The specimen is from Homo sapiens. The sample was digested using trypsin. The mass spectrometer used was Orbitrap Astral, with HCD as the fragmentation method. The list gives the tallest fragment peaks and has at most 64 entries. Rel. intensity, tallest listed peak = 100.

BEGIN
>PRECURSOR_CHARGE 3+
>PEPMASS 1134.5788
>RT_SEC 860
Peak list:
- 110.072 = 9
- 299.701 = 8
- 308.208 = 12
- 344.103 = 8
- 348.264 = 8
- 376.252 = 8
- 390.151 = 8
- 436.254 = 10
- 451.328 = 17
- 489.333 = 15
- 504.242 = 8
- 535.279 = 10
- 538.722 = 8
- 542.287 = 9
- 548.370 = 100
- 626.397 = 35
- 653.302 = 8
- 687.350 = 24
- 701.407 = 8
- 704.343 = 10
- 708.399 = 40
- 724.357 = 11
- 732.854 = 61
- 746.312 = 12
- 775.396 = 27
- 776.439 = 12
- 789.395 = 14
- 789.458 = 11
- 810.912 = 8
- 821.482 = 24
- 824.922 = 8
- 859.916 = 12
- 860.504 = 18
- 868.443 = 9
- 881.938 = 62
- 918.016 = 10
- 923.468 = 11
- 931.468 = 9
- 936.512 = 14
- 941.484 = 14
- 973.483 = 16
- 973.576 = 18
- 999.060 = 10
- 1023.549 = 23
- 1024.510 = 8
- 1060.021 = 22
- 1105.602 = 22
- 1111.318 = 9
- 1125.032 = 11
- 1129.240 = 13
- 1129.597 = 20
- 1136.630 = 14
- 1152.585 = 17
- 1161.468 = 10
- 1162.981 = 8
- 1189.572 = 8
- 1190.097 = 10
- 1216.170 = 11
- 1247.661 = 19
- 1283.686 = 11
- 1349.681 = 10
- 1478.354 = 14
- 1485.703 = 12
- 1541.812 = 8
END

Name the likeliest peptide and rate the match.
1. [TMTpro]-AIHYALNC[Carbamidomethyl]C[Carbamidomethyl]GLAGGVEQFISDIC[Carbamidomethyl]PK[TMTpro] (prob. 99%)

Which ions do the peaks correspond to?
imm(H) (110.072), b1 (376.252), y1 (451.328), b2 (489.333), int. VEQF (504.242), y2 (548.370), b3 (626.397), b9^2 (704.343), y3 (708.399), b10-17^2 (724.357), b10^2 (732.854), b11^2 (789.395), b4 (789.458), y4 (821.482), b12^2 (824.922), b5 (860.504), y13-18^2 (868.443), b14^2 (881.938), b15^2 (931.468), y5 (936.512), b6 (973.576), y6 (1023.549), b17^2 (1060.021), b18-17^2 (1125.032), y7 (1136.630), b19^2 (1190.097), b8 (1247.661), y8 (1283.686)

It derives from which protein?
CD9 antigen (CD9, P21926), residues 145 to 169.

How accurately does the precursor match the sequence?
The calculated value is m/z 1134.5815, and the resulting error is -2.4 ppm.

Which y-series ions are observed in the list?
y1, y2, y3, y4, y5, y6, y7 and y8.

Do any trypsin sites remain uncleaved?
None present.